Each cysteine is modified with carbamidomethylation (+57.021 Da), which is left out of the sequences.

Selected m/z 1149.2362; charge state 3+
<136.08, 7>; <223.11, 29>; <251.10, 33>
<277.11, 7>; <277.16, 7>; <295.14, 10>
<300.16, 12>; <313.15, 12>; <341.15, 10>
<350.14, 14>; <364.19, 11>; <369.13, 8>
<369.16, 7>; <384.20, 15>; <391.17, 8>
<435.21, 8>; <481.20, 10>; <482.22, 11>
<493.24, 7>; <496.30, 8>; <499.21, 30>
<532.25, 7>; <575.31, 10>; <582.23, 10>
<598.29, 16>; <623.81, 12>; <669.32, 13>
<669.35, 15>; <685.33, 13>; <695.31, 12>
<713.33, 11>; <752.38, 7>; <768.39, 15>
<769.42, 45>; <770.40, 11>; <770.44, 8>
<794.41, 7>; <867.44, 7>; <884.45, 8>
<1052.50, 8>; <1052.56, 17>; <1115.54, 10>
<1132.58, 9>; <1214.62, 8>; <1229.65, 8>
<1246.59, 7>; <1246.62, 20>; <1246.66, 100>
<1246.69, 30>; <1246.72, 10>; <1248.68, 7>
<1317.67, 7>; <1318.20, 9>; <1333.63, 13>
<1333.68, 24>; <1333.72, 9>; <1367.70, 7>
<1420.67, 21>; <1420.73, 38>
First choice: SYIEGYVPSQADVAVFEAVSSPPPADLCHALR
Est. probability: 90%
Not ruled out: -
Chemical formula: C154H233N39O49S
Calculated mass: 3444.6660 Da
Mass error: +6.0 ppm
Share of listed intensity explained: 45%
Bonds covered: 13 of 31
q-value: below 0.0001
Protein: Elongation factor 1-beta (EEF1B2, P24534)
Position in protein: 23-54
Order not fixed by the main ion series: S1-Y2, G5-Y6, P8-V19, P24-A25, L27-C28, H29-R32
Matched peaks: 136.08 [immonium Y], 223.11 [a2], 251.10 [b2], 300.16 [IEG internal], 350.14 [EGY internal], 364.19 [b3], 493.24 [b4], 496.30 [y4], 532.25 [b5-H2O], 575.31 [y10(2+)], 598.29 [PSQADV internal], 623.81 [y11(2+)], 685.33 [a6], 695.31 [b6-H2O], 713.33 [b6], 752.38 [y6-NH3], 769.42 [y6], 867.44 [y7-NH3], 884.45 [y7], 1052.56 [y9], 1132.58 [y10-NH3], 1246.62 [y11], 1317.67 [y25(2+)], 1333.68 [y12], 1420.73 [y13]

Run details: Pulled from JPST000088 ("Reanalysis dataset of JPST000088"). Organism: Homo sapiens. The proteins underwent trypsin digestion. The instrument used was TripleTOF 5600.